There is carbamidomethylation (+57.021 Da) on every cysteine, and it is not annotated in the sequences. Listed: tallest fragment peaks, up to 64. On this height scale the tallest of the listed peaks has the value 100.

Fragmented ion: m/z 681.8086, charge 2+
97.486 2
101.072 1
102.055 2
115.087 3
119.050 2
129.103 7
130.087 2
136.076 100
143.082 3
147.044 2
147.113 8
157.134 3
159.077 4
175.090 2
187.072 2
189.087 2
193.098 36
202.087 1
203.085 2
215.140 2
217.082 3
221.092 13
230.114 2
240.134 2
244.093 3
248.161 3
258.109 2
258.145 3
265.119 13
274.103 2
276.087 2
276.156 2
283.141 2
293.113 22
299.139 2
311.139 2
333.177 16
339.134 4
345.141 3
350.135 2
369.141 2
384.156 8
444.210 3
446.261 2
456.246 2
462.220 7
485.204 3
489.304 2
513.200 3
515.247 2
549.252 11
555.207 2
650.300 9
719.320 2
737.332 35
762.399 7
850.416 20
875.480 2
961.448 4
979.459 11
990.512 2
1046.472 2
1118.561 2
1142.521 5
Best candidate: GYYEISTSQ(deam)GEK, probability 99%
Formula: C59H87N13O24
Matched intensity: 82%
Observed mass: 1361.603 Da
Stretches of unproven order: G1-Y2
Peak assignments:
97.486 2 none
101.072 1 none
102.055 2 imm(E)
115.087 3 none
119.050 2 none
129.103 7 y1-18
130.087 2 y1-17
136.076 100 imm(Y)
143.082 3 none
147.044 2 none
147.113 8 y1
157.134 3 none
159.077 4 internal Q(deam)G-28
175.090 2 none
187.072 2 internal Q(deam)G
189.087 2 internal ST
193.098 36 a2
202.087 1 none
203.085 2 none
215.140 2 none
217.082 3 internal SQ(deam)
221.092 13 b2
230.114 2 none
240.134 2 none
244.093 3 none
248.161 3 none
258.109 2 none
258.145 3 y2-18
265.119 13 internal YE-28
274.103 2 internal SQ(deam)G
276.087 2 none
276.156 2 y2
283.141 2 none
293.113 22 internal YE
299.139 2 none
311.139 2 none
333.177 16 y3
339.134 4 none
345.141 3 none
350.135 2 none
369.141 2 none
384.156 8 b3
444.210 3 y4-18
446.261 2 none
456.246 2 none
462.220 7 y4
485.204 3 a4
489.304 2 none
513.200 3 b4
515.247 2 none
549.252 11 y5
555.207 2 none
650.300 9 y6
719.320 2 y7-18
737.332 35 y7
762.399 7 none
850.416 20 y8
875.480 2 none
961.448 4 y9-18
979.459 11 y9
990.512 2 none
1046.472 2 none
1118.561 2 none
1142.521 5 y10

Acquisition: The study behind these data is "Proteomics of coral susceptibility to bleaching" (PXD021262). Conditions of this sample: organism: Montipora capitata; material: coral tissue and skeletal matrix. Digest: trypsin. The instrument was Q Exactive, and the fragmentation method was HCD.